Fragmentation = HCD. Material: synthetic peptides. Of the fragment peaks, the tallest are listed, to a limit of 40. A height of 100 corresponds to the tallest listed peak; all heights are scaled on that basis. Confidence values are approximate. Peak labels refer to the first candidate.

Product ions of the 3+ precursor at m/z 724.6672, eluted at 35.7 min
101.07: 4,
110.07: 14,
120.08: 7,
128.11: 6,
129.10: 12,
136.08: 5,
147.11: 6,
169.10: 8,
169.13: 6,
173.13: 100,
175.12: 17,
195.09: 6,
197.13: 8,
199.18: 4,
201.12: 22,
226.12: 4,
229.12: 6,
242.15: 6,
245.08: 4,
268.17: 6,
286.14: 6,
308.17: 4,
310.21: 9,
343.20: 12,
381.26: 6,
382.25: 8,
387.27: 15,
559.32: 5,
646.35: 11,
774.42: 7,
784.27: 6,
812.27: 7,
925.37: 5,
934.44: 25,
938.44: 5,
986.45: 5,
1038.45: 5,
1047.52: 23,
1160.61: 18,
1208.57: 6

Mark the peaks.
175.12 → y1
387.27 → y3
559.32 → y5
646.35 → y6
774.42 → y7
934.44 → y8
1047.52 → y9
1160.61 → y10
986.45 → y17^2
201.12 → b2
173.13 → a2
195.09 → int(GH)
245.08 → int(ED)
308.17 → int(GHL)
101.07 → immonium Q
110.07 → immonium H

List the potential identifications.
SIEDDEEGHLIC(+57.02)QSGDVLR
Match probability: 0.99
Other contenders: nothing close

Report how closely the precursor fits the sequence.
The theoretical m/z is 724.6673, which gives an error of -0.1 ppm.